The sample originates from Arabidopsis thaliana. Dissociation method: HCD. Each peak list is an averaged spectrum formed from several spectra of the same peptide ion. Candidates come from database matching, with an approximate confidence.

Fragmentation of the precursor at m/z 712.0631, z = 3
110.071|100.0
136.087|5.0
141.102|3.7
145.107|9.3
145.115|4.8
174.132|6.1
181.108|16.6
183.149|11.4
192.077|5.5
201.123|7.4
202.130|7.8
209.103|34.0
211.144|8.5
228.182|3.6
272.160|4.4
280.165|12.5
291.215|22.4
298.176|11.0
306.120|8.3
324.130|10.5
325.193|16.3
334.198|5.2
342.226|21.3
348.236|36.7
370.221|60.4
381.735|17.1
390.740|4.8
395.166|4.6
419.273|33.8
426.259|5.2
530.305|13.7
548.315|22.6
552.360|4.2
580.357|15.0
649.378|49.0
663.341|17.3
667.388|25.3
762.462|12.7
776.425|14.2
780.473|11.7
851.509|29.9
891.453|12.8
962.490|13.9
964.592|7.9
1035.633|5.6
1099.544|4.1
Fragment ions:
ion	m/z
y1	291.215
y2	348.236
y3	419.273
y4	548.315
y5	663.341
y6	776.425
y7	891.453
y8	962.490
y9	1099.544
b1	202.130
b3	370.221
b5	580.357
b6	667.388
b7	780.473
b8	851.509
b9	964.592
b10	1035.633
y4-H2O	530.305
b6-H2O	649.378
b7-H2O	762.462
a3	342.226
a5	552.360
int. AH-CO	181.108
int. PL-CO	183.149
int. LS	201.123
int. AH	209.103
int. PL	211.144
int. SLA	272.160
int. PLS-H2O	280.165
int. PLS	298.176
int. HAD	324.130
int. AHAD	395.166
imm. H	110.071
intact tag	145.107
Top candidate: [iTRAQ4plex]-GPAPLSLALAHADIDEAGK[iTRAQ4plex] (secure, 99%)
Mods: an iTRAQ 4-plex tag on the N-terminus and an iTRAQ 4-plex tag on K19; Matched intensity: 89%; Source protein: Cytochrome b6-f complex iron-sulfur subunit, chloroplastic (petC, Q9ZR03); Taxon: Arabidopsis thaliana